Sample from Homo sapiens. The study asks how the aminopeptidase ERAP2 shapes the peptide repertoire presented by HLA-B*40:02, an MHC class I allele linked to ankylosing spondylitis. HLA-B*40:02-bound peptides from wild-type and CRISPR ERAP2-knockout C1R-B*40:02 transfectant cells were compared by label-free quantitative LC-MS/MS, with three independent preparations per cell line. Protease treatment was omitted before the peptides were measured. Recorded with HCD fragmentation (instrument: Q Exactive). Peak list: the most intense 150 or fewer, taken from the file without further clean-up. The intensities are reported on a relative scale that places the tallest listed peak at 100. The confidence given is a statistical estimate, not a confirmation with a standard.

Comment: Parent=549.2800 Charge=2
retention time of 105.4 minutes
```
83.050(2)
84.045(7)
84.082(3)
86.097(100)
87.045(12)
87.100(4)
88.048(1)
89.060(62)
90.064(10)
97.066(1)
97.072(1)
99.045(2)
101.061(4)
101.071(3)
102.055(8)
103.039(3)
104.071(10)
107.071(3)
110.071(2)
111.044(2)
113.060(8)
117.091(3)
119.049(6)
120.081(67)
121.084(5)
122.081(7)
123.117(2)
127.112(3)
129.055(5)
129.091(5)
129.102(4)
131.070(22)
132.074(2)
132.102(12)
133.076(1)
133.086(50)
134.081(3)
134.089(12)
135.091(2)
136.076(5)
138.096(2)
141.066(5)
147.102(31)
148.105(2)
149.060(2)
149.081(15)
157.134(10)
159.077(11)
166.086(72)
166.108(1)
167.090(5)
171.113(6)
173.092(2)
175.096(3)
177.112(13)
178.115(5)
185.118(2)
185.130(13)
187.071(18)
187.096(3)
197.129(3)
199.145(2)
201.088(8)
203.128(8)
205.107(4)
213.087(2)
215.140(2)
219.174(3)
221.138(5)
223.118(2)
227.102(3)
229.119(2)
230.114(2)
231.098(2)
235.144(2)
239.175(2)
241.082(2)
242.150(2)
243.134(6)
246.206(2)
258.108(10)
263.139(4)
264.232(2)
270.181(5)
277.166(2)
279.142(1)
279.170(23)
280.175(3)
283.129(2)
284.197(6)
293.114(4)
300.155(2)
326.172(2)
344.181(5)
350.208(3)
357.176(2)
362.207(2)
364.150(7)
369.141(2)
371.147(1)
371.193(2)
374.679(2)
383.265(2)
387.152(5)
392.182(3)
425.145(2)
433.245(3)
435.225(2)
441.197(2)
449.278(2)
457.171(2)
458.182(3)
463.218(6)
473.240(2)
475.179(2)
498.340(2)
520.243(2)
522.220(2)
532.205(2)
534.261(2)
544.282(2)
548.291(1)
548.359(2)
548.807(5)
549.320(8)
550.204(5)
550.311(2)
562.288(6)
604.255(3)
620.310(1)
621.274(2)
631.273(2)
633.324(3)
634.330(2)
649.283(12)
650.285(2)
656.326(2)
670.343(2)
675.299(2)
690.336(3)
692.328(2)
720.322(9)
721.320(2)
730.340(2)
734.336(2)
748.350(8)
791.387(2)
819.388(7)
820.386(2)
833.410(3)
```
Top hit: GEAEYVVALF
Estimated confidence: confident, 99%
Modifications: none; Mass error: +1.2 ppm; Bonds covered: 7 of 9; Source protein: RNA helicase aquarius (AQR, O60306); Position in protein: 1202-1211; Taxon: Homo sapiens; Precursor neutral mass: 1096.545 Da
Annotated peaks: 166.086 = y1 | 279.170 = y2 | 350.208 = y3 | 449.278 = y4 | 187.071 = b2 | 258.108 = b3 | 387.152 = b4 | 649.283 = b6 | 748.350 = b7 | 819.388 = b8 | 369.141 = b4-18 | 532.205 = b5-18 | 631.273 = b6-18 | 730.340 = b7-18 | 159.077 = a2 | 230.114 = a3 | 157.134 = int(AL-28) | 171.113 = int(VA) | 173.092 = int(EA-28) | 185.130 = int(AL) | 199.145 = int(VV) | 201.088 = int(EA) | 235.144 = int(YV-28) | 263.139 = int(YV) | 270.181 = int(VVA) | 284.197 = int(VAL) | 293.114 = int(EY) | 362.207 = int(YVV) | 364.150 = int(AEY) | 383.265 = int(VVAL) | 392.182 = int(EYV) | 433.245 = int(YVVA) | 463.218 = int(AEYV) | 84.045 = immonium E-18 | 86.097 = immonium L/I | 102.055 = immonium E | 120.081 = immonium F | 136.076 = immonium Y | 87.100 = immonium L/I isotope | 121.084 = immonium F isotope | 167.090 = y1 isotope | 280.175 = y2 isotope | 650.285 = b6 isotope | 820.386 = b8 isotope